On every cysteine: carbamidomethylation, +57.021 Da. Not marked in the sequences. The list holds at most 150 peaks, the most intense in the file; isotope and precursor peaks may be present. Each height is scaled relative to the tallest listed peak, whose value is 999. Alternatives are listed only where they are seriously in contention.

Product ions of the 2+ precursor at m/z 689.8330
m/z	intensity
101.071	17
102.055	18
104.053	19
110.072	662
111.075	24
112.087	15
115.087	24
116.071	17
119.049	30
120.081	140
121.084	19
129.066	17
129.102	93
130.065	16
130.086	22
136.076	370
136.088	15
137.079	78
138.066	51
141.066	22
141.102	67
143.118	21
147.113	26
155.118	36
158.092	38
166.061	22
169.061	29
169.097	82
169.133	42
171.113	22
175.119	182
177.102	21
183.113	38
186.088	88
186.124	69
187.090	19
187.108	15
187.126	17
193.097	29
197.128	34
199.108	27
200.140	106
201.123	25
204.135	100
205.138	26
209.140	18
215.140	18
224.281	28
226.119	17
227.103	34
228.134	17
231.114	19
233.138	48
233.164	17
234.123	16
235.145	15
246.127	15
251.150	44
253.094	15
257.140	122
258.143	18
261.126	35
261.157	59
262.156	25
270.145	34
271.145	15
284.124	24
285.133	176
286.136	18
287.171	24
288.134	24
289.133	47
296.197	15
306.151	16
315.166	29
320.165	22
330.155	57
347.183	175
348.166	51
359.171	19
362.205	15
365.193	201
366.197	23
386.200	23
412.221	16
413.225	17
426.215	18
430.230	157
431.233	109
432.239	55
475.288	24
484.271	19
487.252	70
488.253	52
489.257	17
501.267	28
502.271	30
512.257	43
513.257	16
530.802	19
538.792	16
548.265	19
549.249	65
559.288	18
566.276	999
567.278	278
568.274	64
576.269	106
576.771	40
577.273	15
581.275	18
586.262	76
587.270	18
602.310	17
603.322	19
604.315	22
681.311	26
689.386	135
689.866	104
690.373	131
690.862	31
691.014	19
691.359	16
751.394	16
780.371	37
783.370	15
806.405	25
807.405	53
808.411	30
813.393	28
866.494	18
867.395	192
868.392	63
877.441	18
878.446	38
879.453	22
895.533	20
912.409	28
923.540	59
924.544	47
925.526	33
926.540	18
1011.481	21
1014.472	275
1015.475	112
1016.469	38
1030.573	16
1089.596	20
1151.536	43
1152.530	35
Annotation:
y1	175.119
y4	566.276
y5	681.311
y6	780.371
y7	867.395
y8	1014.472
y9	1151.536
y9++	576.269
b2	228.134
b3	365.193
b4	512.257
b7	813.393
y1-NH3	158.092
y2-NH3	289.133
y4-H2O	548.265
y4-NH3	549.249
b3-H2O	347.183
b3-NH3	348.166
b5-H2O	581.275
a2	200.140
internal-SV-H2O	169.097
internal-SV	187.108
internal-LH	251.150
internal-HF-CO	257.140
internal-HF	285.133
immonium M	104.053
immonium H	110.072
immonium R-NH3	112.087
immonium F	120.081
immonium Y	136.076
immonium H iso1	111.075
immonium F iso1	121.084
immonium Y iso1	137.079
internal-HF-CO iso1	258.143
internal-HF iso1	286.136
b3 iso1	366.197
b4 iso1	513.257
y4 iso1	567.278
y9++ iso1	576.771
y9++ iso2	577.273
y7 iso1	868.392
y8 iso1	1015.475
y8 iso2	1016.469
y9 iso1	1152.530
Peptide: NLHFSVDPYMR - 99%
Cleavages seen: 7 of 10 | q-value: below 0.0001 | Neutral mass: 1377.651 Da

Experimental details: The origin of the sample is Streptomyces peucetius subsp. caesius. The protein sample was treated with trypsin for digestion. Instrument: Q Exactive HF; fragmentation: HCD.